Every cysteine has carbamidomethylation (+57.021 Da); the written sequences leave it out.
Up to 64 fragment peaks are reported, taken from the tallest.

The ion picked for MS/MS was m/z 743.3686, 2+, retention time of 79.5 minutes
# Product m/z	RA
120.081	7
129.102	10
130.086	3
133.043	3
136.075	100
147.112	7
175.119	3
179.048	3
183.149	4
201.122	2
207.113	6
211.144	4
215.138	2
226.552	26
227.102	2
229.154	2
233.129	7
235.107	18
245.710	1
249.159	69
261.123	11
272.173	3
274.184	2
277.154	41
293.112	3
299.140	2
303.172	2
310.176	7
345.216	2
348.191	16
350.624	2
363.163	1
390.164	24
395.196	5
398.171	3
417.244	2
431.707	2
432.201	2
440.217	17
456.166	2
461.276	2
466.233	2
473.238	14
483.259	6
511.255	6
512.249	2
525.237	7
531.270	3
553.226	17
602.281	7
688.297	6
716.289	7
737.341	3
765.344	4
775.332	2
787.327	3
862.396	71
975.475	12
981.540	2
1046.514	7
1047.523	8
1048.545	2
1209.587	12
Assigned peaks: 136.075 = Y immonium, 862.396 = y6, 249.159 = a2, 277.154 = b2, 390.164 = PYE internal, 235.107 = YA internal, 553.226 = PYEY internal, 440.217 = b3, 348.191 = LYA internal, 473.238 = y3, 1209.587 = y9, 975.475 = y7, 261.123 = PY internal, 129.102 = y1-H2O, 1047.523 = y8 M+1, 233.129 = PY-CO internal, 716.289 = PYEYY internal, 1046.514 = y8, 602.281 = y4, 310.176 = y2, 147.112 = y1, 511.255 = b4, 207.113 = YA-CO internal, 483.259 = a4, 211.144 = IP internal, 765.344 = y5, 183.149 = IP-CO internal, 130.086 = y1-NH3, 293.112 = YE internal, 461.276 = LYAI internal, 431.707 = y6^2
First choice: YLYAIPYEYYK - 0.99
Formula: C76H100N12O19 | Share of listed intensity explained: 83% | Protein: Acetate kinase (ackA, A0ABX5QPL8) | Residues: 159-169 | Peptide ends: one end was not made by the enzyme

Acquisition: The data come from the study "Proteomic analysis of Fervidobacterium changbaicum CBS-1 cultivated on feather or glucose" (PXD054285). Organism: Fervidobacterium changbaicum. Recorded for this sample: strain: CBS-1; genome: CP026721. The protease used was trypsin. Run on Orbitrap Exploris 480.